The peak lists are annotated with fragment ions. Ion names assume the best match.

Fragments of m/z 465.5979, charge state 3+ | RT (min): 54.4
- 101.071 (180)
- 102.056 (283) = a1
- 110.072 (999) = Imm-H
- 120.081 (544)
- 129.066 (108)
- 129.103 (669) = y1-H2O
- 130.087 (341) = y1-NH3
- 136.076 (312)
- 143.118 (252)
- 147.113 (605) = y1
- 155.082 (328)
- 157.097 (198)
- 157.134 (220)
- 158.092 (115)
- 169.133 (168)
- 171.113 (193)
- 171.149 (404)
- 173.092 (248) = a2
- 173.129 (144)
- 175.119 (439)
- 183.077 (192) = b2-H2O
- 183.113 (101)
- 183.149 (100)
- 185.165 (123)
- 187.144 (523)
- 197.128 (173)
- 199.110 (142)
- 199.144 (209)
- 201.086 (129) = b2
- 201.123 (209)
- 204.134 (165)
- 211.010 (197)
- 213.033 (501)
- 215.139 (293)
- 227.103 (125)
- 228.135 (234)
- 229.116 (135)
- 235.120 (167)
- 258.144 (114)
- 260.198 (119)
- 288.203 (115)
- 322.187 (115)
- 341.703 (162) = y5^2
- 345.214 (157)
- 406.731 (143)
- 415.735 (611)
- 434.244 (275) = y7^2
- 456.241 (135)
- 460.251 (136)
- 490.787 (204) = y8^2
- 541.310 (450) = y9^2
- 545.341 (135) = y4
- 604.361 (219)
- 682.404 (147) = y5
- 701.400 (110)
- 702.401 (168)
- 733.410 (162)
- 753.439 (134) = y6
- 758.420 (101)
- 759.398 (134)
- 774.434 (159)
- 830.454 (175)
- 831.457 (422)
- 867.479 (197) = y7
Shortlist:
#1 EAITLNAHELRK 98%
Modified residues: none
Elemental formula: C60H103N19O19
Theoretical neutral mass: 1393.7678 Da
Bonds covered: 8 of 11
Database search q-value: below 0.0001
Source protein: Transcription elongation factor SPT5 (spt-5, Q21338)
Location: 460-471
Protein's organism: Caenorhabditis elegans
Neutral mass: 1393.772 Da
Stretches of unproven order: E1-A2, E9-R11

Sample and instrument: Species listed for the study: Caenorhabditis elegans and Homo sapiens. The protease here was trypsin. MS instrument: Q Exactive HF | fragmentation: HCD.